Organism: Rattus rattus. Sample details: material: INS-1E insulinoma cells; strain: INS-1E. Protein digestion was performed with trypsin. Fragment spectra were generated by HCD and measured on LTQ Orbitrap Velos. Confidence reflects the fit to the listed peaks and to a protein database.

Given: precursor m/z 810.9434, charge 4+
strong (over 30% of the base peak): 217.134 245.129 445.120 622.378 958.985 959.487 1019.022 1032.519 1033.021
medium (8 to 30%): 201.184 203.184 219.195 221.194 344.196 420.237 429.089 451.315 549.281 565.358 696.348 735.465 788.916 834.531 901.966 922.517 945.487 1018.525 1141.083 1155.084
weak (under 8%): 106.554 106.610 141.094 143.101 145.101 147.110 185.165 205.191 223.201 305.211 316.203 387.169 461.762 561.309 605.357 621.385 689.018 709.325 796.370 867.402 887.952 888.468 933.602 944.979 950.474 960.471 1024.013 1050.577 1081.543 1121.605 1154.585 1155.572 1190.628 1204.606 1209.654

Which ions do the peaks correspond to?
217.134 int(FP-CO), 245.129 int(FP), 305.211 tag ion, 344.196 int(PFV), 420.237 b1, 451.315 y1, 549.281 b2, 565.358 y2, 605.357 y3-NH3, 622.378 y3, 696.348 b3, 709.325 int(PRDPEN), 735.465 y4, 788.916 b11^2+, 834.531 y5, 901.966 b13^2+, 922.517 b5, 933.602 y6, 950.474 b14-NH3^2+, 958.985 b14^2+, 959.487 b14^2+ isotope, 1024.013 b15-NH3^2+, 1032.519 b15^2+, 1033.021 b15^2+ isotope, 1050.577 b6, 1121.605 b7, 1154.585 b17^2+, 1155.084 b17^2+ isotope, 1155.572 b17^2+ 2nd isotope, 1190.628 b8-H2O

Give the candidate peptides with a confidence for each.
(itraq8)-DEFLIQASPRDPENFPFVVLGNK(itraq8) - 0.99